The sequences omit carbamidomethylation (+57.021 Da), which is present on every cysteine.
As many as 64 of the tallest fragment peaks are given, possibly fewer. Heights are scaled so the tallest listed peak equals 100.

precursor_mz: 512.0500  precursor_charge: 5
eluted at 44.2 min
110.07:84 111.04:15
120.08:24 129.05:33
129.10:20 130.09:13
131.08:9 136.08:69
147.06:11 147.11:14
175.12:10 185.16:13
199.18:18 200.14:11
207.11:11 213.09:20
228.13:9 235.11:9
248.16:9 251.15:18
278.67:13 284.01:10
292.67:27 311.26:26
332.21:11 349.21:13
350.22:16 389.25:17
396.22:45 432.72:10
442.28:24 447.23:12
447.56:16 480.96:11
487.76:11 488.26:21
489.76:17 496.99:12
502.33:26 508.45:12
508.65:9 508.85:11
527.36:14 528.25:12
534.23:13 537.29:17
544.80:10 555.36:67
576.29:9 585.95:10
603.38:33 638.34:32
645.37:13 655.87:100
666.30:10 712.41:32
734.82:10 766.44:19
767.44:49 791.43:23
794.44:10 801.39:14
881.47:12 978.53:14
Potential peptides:
- HLVPHLYN[+0.9840]LHDMFHYTSTTTK, fairly confident
Modified residues: deamidation on N8
Share of listed intensity explained: 37%
Backbone bonds with an ion: 13 of 20
Protein: Neuroligin-3 (NLGN3, Q9NZ94)
Taxon: Homo sapiens
Ions assigned:
- imm(H), 110.07
- imm(Y), 136.08
- y6, 638.34
- b5++, 292.67
- imm(F), 120.08
- b8++, 488.26
- y1-H2O, 129.10
- b2, 251.15
- y5, 537.29
- b3, 350.22
- b11+++, 447.56
- y7, 801.39
- y1, 147.11
- y3, 349.21
- y1-NH3, 130.09
- p-H2O^5, 508.45
- b3-H2O, 332.21
- p-NH3^5 isotope, 508.85
- y11++, 666.30
- y12++, 734.82
- b14+++, 585.95
- b9++, 544.80
- y2, 248.16
- p-NH3^5, 508.65
Likely co-fragmented peptide: RLTALPDYTLTLR/3 at m/z 511.63, with y1 175.12, y3 389.25, b4 442.28, y4 502.33, b5 555.36, y5 603.38, y6 766.44, b7 767.44, y7 881.47, y8 978.53

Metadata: Sample from Homo sapiens. Peptides were produced with trypsin as the protease. The peptide ions were fragmented by HCD.